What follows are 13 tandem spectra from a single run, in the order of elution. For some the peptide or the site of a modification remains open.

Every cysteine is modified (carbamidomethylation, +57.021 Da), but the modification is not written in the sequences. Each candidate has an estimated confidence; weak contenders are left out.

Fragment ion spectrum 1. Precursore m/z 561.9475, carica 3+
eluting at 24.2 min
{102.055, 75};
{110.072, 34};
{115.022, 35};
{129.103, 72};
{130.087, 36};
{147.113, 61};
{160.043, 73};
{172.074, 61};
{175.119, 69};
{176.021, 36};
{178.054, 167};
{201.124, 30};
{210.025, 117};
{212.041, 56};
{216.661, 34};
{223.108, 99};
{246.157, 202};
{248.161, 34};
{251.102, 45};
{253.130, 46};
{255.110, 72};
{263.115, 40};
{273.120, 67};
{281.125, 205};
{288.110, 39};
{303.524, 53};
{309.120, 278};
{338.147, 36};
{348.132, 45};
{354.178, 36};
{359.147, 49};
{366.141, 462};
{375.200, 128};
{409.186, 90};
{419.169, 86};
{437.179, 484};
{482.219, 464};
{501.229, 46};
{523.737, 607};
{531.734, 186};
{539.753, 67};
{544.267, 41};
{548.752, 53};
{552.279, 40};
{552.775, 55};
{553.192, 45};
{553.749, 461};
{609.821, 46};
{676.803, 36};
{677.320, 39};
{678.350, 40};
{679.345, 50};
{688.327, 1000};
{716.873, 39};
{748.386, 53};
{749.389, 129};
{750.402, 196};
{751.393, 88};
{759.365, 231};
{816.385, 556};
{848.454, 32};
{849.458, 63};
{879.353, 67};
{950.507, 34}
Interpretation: SYVDHRHEQAELAK picked at isotope +1, about even
Ions assigned: 102.055 is imm(E), 110.072 is imm(H), 129.103 is y1-H2O, 130.087 is y1-NH3, 147.113 is y1, 201.124 is y2-NH3, 223.108 is a2, 251.102 is b2, 609.821 is y10^2, 676.803 is b11^2, 716.873 is y12^2

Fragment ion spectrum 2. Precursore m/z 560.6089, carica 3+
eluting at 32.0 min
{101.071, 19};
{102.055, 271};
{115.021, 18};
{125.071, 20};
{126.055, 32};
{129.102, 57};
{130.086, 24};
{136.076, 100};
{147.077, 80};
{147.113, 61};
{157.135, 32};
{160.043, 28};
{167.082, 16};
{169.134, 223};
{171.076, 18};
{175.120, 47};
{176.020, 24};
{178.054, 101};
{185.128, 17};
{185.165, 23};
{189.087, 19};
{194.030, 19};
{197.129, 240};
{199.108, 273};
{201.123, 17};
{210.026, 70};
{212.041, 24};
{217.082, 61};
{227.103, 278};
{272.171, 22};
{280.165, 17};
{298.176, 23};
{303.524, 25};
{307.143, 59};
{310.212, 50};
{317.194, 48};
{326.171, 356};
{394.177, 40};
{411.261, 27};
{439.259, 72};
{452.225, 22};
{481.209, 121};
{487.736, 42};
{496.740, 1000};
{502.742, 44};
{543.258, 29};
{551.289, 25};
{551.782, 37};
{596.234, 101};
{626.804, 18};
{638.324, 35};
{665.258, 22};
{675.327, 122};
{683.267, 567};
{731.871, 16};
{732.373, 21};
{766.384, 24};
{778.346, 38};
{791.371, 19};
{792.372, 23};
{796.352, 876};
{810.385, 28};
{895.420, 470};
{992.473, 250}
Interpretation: TDLPDENKQSVYNR picked at isotope +1, highly likely
Formula: C70H111N21O27; Intensity explained: 18%; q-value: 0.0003
Ions assigned: 101.071 is imm(Q), 102.055 is imm(E), 136.076 is imm(Y), 175.120 is y1, 189.087 is a2, 217.082 is b2, 452.225 is y3, 551.289 is y4, 626.804 is y10^2, 638.324 is y5, 675.327 is y11^2, 731.871 is y12^2, 732.373 is y12^2 13C, 766.384 is y6, 895.420 is b8-H2O

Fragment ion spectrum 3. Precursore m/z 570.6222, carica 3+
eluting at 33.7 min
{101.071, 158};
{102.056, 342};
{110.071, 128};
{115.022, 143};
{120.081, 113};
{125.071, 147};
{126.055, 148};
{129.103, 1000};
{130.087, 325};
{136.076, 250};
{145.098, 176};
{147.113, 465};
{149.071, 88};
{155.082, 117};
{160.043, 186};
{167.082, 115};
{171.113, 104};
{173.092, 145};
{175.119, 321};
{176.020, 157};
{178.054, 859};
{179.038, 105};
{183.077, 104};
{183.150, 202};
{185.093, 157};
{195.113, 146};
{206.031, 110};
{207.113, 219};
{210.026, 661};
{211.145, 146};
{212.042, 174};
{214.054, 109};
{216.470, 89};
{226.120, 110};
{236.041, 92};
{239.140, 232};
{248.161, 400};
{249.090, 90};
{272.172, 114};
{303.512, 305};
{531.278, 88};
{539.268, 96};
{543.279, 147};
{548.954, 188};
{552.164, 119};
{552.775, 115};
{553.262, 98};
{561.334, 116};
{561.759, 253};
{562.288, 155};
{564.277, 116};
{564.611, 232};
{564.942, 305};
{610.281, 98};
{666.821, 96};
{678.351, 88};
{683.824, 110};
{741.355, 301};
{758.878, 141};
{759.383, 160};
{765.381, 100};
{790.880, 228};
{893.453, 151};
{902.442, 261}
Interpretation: KVDDRLTDM[+15.9949]ELETK picked at isotope +1, almost certain
Formula: C70H121N19O28S; Intensity explained: 37%; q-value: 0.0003
Ions assigned: 102.056 is imm(E), 129.103 is y1-H2O, 130.087 is y1-NH3, 147.113 is y1, 211.145 is b2-NH3, 248.161 is y2, 539.268 is y9-H2O^2, 548.954 is precursor-CH4SO^3, 564.277 is precursor-H2O^3, 564.611 is precursor-NH3^3, 564.942 is precursor-NH3^3 13C, 610.281 is b10^2, 666.821 is b11^2, 683.824 is y11^2, 741.355 is y12^2, 758.878 is y13-CH4SO^2, 759.383 is y13-CH4SO^2 13C, 790.880 is y13^2

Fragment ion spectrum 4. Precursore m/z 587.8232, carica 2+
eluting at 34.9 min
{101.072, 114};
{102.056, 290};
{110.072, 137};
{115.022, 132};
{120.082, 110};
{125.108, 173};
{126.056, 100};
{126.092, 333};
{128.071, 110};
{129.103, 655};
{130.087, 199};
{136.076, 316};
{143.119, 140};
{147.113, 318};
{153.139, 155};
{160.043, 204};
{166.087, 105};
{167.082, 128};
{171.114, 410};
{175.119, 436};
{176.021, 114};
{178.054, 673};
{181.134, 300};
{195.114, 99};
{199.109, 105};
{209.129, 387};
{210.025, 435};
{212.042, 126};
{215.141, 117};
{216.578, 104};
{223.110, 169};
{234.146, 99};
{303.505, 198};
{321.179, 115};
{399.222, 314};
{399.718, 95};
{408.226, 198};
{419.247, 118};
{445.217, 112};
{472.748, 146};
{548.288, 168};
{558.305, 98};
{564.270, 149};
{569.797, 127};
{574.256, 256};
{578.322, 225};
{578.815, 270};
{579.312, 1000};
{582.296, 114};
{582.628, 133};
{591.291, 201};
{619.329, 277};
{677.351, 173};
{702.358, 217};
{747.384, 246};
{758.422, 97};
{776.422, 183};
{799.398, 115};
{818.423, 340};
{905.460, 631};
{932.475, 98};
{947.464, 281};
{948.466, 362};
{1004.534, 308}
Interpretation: [+42.0106]-KVEVLNESSK, highly likely
Formula: C50H87N13O19; Intensity explained: 36%; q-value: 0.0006
Ions assigned: 102.056 is imm(E), 129.103 is y1-H2O, 130.087 is y1-NH3, 143.119 is a1, 147.113 is y1, 171.114 is b1, 234.146 is y2, 321.179 is y3, 399.222 is b3, 564.270 is y5, 578.815 is precursor-H2O^2, 579.312 is precursor-NH3^2, 677.351 is y6, 776.422 is y7, 905.460 is y8, 1004.534 is y9

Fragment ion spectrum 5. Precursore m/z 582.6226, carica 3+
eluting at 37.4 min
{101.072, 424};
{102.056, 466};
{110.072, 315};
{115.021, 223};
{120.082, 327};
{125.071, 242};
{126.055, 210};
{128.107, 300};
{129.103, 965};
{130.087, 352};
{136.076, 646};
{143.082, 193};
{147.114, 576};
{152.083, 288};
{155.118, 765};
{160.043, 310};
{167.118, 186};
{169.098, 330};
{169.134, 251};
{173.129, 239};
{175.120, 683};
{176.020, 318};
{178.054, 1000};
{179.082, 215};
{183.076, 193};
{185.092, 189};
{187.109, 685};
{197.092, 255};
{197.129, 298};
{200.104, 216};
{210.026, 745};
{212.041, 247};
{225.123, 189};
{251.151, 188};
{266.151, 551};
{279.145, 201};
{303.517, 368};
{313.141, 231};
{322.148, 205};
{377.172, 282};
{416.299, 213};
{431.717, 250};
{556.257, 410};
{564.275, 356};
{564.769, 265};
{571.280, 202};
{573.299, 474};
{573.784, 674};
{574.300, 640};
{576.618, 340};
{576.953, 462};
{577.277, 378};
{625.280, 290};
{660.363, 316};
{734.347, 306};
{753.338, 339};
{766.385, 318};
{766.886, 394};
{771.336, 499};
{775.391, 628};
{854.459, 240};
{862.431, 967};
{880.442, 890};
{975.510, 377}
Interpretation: [+42.0106]-HVNYSQLSDDEIRK, more likely than not
Ions assigned: 101.072 is imm(Q), 102.056 is imm(E), 110.072 is imm(H), 129.103 is y1-H2O, 130.087 is y1-NH3, 136.076 is imm(Y), 147.114 is y1, 152.083 is a1, 251.151 is a2, 279.145 is b2, 313.141 is b5-H2O^2, 322.148 is b5^2, 377.172 is b6-H2O^2, 416.299 is y3, 431.717 is y7^2, 556.257 is b4, 576.618 is precursor-H2O^3, 576.953 is precursor-NH3^3, 625.280 is b5-H2O, 660.363 is y5, 734.347 is y12^2, 753.338 is b6-H2O, 771.336 is b6, 775.391 is y6, 862.431 is y7, 975.510 is y8

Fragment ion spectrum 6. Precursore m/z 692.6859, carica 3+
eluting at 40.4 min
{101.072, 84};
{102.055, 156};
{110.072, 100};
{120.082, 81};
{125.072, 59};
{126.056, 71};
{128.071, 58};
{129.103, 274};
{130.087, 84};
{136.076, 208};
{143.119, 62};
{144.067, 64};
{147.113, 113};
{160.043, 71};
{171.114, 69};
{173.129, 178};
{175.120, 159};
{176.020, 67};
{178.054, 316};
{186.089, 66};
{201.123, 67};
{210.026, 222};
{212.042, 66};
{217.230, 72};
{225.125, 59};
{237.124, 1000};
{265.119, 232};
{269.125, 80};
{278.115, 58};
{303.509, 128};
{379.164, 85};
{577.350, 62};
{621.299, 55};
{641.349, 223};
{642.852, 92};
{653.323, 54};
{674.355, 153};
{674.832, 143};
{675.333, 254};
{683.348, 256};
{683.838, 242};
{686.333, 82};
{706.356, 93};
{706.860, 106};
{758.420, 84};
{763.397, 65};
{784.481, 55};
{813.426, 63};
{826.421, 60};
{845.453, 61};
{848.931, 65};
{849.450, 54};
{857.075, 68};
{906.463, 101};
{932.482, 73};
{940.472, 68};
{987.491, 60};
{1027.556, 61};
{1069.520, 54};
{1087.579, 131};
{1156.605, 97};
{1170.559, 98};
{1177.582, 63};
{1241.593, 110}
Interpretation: TYNATIGIATENGQPM[+15.9949]HLK picked at isotope +1, highly likely
Formula: C89H143N25O30S; Intensity explained: 48%; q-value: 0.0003
Ions assigned: 101.072 is imm(Q), 102.055 is imm(E), 110.072 is imm(H), 129.103 is y1-H2O, 130.087 is y1-NH3, 136.076 is imm(Y), 147.113 is y1, 237.124 is a2, 265.119 is b2, 379.164 is b3, 577.350 is y5-CH4SO, 621.299 is y11^2, 641.349 is y5, 674.355 is y13-CH4SO^2, 686.333 is precursor-H2O^3, 706.356 is y13^2, 706.860 is y13^2 13C, 813.426 is y15^2, 826.421 is y7, 848.931 is y16^2, 940.472 is y8, 987.491 is y18^2, 1069.520 is y9, 1170.559 is y10, 1241.593 is y11

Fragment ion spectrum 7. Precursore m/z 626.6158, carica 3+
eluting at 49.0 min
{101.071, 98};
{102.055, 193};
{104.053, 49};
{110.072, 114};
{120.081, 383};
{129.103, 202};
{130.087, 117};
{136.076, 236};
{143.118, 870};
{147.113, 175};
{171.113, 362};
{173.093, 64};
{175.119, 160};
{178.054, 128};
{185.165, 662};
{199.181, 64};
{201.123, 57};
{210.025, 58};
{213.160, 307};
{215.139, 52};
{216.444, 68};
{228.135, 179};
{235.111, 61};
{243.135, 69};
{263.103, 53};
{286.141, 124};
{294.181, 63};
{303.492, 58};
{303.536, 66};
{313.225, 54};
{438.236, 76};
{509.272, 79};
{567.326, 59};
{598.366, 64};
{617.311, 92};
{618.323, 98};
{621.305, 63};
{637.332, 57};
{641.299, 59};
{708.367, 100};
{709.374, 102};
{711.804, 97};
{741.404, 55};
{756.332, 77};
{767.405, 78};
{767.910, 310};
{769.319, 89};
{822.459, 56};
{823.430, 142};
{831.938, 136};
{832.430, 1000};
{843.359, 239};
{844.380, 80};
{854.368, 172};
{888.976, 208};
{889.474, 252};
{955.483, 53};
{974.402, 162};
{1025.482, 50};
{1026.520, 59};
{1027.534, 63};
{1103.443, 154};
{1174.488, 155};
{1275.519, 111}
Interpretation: no peptide assigned

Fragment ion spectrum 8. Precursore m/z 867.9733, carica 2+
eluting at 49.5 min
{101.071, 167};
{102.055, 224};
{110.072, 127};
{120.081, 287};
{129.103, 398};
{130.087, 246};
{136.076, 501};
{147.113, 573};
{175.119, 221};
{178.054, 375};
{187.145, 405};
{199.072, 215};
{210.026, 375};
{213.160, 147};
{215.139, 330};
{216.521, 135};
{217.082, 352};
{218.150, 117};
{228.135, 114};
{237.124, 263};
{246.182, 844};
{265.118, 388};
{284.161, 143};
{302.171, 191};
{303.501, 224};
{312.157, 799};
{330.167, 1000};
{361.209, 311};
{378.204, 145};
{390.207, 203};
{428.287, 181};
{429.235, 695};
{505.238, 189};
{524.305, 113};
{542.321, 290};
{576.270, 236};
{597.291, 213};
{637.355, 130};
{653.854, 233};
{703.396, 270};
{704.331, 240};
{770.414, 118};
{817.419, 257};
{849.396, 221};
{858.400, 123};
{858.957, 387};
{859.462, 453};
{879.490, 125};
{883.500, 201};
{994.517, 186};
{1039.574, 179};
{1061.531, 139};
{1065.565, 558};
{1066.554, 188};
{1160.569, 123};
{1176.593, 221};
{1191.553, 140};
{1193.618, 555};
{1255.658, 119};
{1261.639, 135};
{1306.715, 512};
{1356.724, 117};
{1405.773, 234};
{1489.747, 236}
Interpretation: [+42.0106]-SSIVLQADNKYIDVK, highly likely
Formula: C77H127N19O26; Intensity explained: 63%; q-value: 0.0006
Ions assigned: 101.071 is imm(Q), 102.055 is a1, 129.103 is y1-H2O, 130.087 is y1-NH3, 136.076 is imm(Y), 147.113 is y1, 199.072 is b2-H2O, 213.160 is int. IV, 217.082 is b2, 246.182 is y2, 302.171 is a3, 312.157 is b3-H2O, 330.167 is b3, 361.209 is y3, 429.235 is b4, 524.305 is b5-H2O, 542.321 is b5, 637.355 is y5, 653.854 is y11^2, 703.396 is y12^2, 858.957 is precursor-H2O^2, 859.462 is precursor-NH3^2, 879.490 is y7, 994.517 is y8, 1065.565 is y9, 1176.593 is y10-NH3, 1193.618 is y10, 1261.639 is b11, 1306.715 is y11, 1356.724 is b12-H2O, 1405.773 is y12, 1489.747 is b13

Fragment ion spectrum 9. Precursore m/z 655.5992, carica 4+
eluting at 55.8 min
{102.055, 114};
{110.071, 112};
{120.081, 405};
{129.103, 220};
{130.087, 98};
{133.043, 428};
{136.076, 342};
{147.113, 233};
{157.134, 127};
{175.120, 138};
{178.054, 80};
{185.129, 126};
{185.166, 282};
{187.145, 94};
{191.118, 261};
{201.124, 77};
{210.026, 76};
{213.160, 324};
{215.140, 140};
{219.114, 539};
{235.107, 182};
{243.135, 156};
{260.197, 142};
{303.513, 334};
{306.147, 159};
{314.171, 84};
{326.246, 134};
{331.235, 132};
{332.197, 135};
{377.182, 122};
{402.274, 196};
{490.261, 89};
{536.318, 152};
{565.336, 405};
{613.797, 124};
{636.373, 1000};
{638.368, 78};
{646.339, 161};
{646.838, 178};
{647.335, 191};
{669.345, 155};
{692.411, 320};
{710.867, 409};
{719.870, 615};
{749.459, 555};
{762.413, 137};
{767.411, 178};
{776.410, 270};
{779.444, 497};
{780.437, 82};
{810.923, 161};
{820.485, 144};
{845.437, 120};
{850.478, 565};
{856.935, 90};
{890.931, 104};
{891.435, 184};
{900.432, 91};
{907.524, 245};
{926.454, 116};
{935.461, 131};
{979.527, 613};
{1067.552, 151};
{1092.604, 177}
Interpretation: VLIFGHKNPDTDTICSAIAYAALK picked at isotope +1, almost certain
Formula: C118H188N30O35S; Intensity explained: 60%; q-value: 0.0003
Ions assigned: 110.071 is imm(H), 120.081 is imm(F), 129.103 is y1-H2O, 130.087 is y1-NH3, 133.043 is imm(C(cam)), 136.076 is imm(Y), 147.113 is y1, 157.134 is int. AI-CO, 185.129 is int. AI, 185.166 is a2, 187.145 is int. TI-CO, 213.160 is b2, 215.140 is int. TI, 235.107 is int. AY, 260.197 is y2, 306.147 is int. AYA, 326.246 is b3, 331.235 is y3, 377.182 is int. AYAA, 402.274 is y4, 565.336 is y5, 636.373 is y6, 669.345 is b12^2, 710.867 is b13-H2O^2, 719.870 is b13^2, 749.459 is y7, 767.411 is b14-H2O^2, 776.410 is b14^2, 820.485 is y8, 890.931 is b16-H2O^2, 891.435 is b16-NH3^2, 907.524 is y9, 926.454 is b17-H2O^2, 935.461 is b17^2, 1067.552 is y10

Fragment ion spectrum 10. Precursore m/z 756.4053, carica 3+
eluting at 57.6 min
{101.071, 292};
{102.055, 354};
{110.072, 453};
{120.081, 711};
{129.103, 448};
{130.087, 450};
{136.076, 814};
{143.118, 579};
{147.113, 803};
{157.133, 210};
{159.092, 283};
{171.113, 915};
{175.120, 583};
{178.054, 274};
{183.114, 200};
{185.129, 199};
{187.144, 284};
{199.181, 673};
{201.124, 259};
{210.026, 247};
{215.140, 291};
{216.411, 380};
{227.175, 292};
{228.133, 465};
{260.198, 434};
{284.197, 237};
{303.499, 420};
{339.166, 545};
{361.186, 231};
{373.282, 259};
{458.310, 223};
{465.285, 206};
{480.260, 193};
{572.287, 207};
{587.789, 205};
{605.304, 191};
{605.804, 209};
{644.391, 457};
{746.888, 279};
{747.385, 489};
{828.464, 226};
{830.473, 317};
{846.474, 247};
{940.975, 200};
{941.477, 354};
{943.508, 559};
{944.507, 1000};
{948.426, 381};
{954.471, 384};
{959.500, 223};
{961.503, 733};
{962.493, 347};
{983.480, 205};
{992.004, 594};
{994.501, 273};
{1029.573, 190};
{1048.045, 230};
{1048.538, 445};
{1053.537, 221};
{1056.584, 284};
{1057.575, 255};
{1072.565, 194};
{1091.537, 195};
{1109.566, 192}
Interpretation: VALTGQM[+15.9949]HGPDLNGTIWLLGR picked at isotope +2, more likely than not
Ions assigned: 101.071 is imm(Q), 110.072 is imm(H), 143.118 is a2, 159.092 is imm(W), 171.113 is b2, 175.120 is y1, 284.197 is b3, 458.310 is y4, 644.391 is y5, 940.975 is y17^2, 941.477 is y17^2 13C, 1048.045 is y19^2, 1048.538 is y19^2 13C

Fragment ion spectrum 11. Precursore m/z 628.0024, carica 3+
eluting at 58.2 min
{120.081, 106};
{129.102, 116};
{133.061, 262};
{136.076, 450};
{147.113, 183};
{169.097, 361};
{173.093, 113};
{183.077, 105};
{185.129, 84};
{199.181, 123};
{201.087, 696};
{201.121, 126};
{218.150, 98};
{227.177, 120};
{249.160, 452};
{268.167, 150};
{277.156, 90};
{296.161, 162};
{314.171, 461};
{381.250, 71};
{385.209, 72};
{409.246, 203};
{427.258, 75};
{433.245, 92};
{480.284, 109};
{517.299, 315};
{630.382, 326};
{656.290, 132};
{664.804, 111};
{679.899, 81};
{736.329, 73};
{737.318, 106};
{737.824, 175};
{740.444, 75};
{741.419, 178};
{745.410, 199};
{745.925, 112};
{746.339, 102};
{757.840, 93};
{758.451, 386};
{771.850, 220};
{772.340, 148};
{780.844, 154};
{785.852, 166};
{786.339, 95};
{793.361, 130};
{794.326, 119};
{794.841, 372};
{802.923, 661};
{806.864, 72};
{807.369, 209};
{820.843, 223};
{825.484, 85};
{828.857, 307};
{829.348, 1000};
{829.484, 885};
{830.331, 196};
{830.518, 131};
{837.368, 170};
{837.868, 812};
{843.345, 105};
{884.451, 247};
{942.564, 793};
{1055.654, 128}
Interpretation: LYDMSVRIEELVTGQK picked at isotope +1, more likely than not
Ions assigned: 129.102 is y1-H2O, 136.076 is imm(Y), 147.113 is y1, 249.160 is a2, 277.156 is b2, 433.245 is y4, 745.410 is y13^2, 802.923 is y14^2, 884.451 is y15^2

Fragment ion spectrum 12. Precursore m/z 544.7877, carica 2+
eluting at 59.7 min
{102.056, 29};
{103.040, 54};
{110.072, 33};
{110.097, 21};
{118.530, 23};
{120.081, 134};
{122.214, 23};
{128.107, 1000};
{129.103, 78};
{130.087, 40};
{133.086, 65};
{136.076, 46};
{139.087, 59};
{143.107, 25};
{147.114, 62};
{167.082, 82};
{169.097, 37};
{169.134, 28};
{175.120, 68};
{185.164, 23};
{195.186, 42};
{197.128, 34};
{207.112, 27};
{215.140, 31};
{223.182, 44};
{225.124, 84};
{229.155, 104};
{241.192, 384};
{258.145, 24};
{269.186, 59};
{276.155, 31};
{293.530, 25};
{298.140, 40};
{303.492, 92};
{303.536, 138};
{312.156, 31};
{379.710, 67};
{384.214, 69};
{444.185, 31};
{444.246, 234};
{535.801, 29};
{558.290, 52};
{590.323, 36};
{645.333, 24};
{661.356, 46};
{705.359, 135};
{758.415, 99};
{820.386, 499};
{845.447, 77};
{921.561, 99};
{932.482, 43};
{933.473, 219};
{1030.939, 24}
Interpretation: [+42.0106]-ILDFNPAEK, highly likely
Formula: C50H77N11O16; Intensity explained: 64%; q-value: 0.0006
Ions assigned: 102.056 is imm(E), 120.081 is imm(F), 128.107 is a1, 129.103 is y1-H2O, 130.087 is y1-NH3, 147.114 is y1, 169.097 is int. PA, 241.192 is a2, 258.145 is y2-H2O, 269.186 is b2, 276.155 is y2, 298.140 is int. PAE, 384.214 is b3, 444.246 is y4, 558.290 is y5, 705.359 is y6, 820.386 is y7, 933.473 is y8

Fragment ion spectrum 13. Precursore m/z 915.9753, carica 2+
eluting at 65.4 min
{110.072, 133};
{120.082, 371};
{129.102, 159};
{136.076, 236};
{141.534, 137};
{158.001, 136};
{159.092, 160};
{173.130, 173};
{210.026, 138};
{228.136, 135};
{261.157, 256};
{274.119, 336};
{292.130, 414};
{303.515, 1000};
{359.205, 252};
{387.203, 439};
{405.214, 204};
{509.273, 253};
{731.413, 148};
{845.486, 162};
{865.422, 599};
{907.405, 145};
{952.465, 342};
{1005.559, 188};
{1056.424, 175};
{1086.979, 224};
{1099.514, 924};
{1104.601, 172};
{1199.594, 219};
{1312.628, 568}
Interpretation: GFSLINVFSPCVTFNK picked at isotope +1, almost certain
Formula: C85H128N20O23S; Intensity explained: 58%; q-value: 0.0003
Ions assigned: 120.082 is imm(F), 129.102 is y1-H2O, 228.136 is int. IN, 261.157 is y2, 274.119 is b3-H2O, 292.130 is b3, 387.203 is b4-H2O, 405.214 is b4, 509.273 is y4, 731.413 is b7, 865.422 is y7, 952.465 is y8, 1099.514 is y9, 1312.628 is y11

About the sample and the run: This sample is of Cohnella sp. origin. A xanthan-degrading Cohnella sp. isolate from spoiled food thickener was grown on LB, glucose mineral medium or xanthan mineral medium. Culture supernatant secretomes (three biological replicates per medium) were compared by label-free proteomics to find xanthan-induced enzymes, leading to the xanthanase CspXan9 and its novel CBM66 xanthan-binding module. Recorded for this sample: strain: 56 VKM B-36720; genome: JAZDQE000000000; material: culture supernatant (secretome); extract: in-gel tryptic digest. Proteolysis was carried out with trypsin. Setup: Q Exactive HF, HCD.